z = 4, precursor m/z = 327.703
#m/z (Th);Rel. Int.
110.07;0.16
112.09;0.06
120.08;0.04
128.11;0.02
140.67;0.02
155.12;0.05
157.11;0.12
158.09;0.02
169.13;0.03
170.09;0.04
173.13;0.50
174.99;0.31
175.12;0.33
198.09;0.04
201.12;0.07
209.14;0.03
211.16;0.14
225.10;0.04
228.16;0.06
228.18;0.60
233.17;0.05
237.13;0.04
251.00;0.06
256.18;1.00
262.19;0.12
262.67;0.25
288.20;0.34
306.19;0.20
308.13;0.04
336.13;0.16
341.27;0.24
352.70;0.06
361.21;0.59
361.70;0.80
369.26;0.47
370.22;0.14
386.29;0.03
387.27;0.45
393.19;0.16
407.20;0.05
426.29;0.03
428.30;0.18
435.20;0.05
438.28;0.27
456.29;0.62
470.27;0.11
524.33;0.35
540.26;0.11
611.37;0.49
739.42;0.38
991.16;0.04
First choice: RVLSIQSHVIR
Match probability: 0.99
Calculated monoisotopic mass: 1306.7834 Da
Explained intensity: 84%
Bonds covered: 9 of 10
Protein: Pyridoxal kinase (PDXK, O00764)
Protein positions: 6-16
Species: Homo sapiens
Measured neutral mass: 1306.783 Da
Residues whose order the peaks leave open: R1-V2
Assigned peaks: 110.07 -> H immonium, 112.09 -> R-NH3 immonium, 120.08 -> b2-NH3++, 157.11 -> y1-H2O, 158.09 -> y1-NH3, 173.13 -> int LS-CO, 175.12 -> y1, 201.12 -> int LS, 209.14 -> int HV-CO, 225.10 -> int SH, 228.18 -> a2, 237.13 -> int HV, 256.18 -> b2, 262.67 -> y4++, 288.20 -> y2, 306.19 -> y5++, 341.27 -> a3, 361.21 -> y6-H2O++, 361.70 -> y6-NH3++, 369.26 -> b3, 370.22 -> y6++, 387.27 -> y3, 428.30 -> a4, 438.28 -> b4-H2O, 456.29 -> b4, 470.27 -> y8++, 524.33 -> y4, 611.37 -> y5, 739.42 -> y6

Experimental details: The sample analysed here came from Homo sapiens. MS2 fragmentation method: HCD.